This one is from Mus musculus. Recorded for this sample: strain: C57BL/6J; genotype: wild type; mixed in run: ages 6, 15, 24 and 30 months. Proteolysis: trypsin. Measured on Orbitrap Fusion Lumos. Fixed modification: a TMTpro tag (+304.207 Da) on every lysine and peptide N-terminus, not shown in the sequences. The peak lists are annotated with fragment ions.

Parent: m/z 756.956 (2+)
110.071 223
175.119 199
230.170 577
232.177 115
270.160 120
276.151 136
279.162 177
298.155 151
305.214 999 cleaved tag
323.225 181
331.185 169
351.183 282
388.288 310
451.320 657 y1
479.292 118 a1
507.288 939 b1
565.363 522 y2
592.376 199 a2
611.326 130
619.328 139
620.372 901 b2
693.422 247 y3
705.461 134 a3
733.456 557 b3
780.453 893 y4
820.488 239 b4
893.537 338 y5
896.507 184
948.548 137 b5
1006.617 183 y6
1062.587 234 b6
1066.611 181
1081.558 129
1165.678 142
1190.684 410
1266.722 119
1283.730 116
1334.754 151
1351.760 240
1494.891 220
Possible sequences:
1. W[+15.9949]LISQNK (90%)
Modified residues: oxidation on W1; Theoretical neutral mass: 1511.8957 Da; Share of listed intensity explained: 60%; Cleavages seen: 6 of 6; Source protein: Solute carrier family 22 member 2 (Slc22a2, O70577)